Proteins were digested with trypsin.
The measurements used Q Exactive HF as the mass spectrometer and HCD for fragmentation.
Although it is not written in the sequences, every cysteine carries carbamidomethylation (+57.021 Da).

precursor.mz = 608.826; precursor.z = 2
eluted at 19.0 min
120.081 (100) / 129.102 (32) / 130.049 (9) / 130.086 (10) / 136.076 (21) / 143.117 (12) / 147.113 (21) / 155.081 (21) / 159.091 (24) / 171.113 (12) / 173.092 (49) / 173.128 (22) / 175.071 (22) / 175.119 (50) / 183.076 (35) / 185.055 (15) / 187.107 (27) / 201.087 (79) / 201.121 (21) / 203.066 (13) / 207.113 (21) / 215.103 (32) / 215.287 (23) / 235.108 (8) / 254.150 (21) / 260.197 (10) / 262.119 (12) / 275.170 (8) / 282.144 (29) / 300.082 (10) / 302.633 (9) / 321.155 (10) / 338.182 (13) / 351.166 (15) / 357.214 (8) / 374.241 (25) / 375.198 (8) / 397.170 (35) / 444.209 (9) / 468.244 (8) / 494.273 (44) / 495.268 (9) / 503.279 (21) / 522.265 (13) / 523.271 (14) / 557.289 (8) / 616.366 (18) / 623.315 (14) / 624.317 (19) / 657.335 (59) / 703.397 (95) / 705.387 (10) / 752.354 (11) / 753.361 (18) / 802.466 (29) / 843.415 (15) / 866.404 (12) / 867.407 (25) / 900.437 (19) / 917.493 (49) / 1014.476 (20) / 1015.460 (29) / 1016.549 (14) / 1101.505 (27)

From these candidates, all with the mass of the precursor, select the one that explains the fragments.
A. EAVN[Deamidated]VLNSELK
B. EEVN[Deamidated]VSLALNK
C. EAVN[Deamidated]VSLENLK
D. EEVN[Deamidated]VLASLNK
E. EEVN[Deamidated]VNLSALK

C - EAVN[Deamidated]VSLENLK.

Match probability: 0.99
Fragment matches:
- y6, 703.40
- b2, 201.09
- y8, 917.49
- a2, 173.09
- b4-H2O, 397.17
- b2-H2O, 183.08
- y1-H2O, 129.10
- y7, 802.47
- b3-H2O, 282.14
- y3, 374.24
- y4, 503.28
- y1, 147.11
- y5, 616.37
- b8, 843.42
- y1-NH3, 130.09
- y2, 260.20
- int. SLEN, 444.21
- y3-NH3, 357.21